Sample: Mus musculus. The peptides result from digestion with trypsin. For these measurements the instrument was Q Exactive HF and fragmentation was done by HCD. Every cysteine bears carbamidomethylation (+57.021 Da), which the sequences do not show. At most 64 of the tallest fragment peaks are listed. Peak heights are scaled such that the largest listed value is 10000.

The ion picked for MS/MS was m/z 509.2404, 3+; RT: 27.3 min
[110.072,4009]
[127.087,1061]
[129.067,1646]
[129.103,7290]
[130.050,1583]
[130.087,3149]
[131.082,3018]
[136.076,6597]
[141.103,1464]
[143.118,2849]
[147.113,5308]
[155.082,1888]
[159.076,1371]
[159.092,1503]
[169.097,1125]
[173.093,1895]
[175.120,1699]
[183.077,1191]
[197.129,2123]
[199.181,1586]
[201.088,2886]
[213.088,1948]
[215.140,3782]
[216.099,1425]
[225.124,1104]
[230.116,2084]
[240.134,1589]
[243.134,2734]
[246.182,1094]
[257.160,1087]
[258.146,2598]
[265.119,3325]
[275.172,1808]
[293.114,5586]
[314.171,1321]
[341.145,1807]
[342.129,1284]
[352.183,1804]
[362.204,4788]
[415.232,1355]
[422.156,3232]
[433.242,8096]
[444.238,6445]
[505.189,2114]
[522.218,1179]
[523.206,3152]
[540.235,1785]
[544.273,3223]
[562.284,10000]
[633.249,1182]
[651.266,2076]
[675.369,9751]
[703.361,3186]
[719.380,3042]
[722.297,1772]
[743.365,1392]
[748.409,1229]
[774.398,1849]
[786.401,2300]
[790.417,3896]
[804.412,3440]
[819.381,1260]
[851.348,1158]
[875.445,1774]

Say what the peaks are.
y5 = 562.284 | y6 = 675.369 | y4 = 433.242 | y1-H2O = 129.103 | imm. Y = 136.076 | b2 = 293.114 | y1 = 147.113 | y3 = 362.204 | internal-EL-CO = 215.140 | y7 = 804.412 | a2 = 265.119 | b3 = 422.156 | y5-H2O = 544.273 | b4 = 523.206 | y1-NH3 = 130.087 | internal-AS-CO = 131.082 | internal-AE = 201.088 | internal-EL = 243.134 | y2-NH3 = 258.146 | y7-H2O = 786.401 | b4-H2O = 505.189 | internal-TQ = 230.116 | b5 = 651.266 | y3-NH3^2+ = 173.093 | y2 = 275.172 | y8 = 875.445 | b6 = 722.297 | internal-SQ = 216.099 | internal-AS = 159.076 | y4-H2O = 415.232 | internal-AEL = 314.171 | internal-AE-H2O = 183.077 | b5-H2O = 633.249 | b7 = 851.348 | internal-EL-H2O = 225.124 | y2-H2O = 257.160

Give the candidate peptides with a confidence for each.
YEETQAELEASQK - 99%

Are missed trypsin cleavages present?
No missed sites.

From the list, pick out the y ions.
y1, y2, y3, y4, y5, y6, y7 and y8.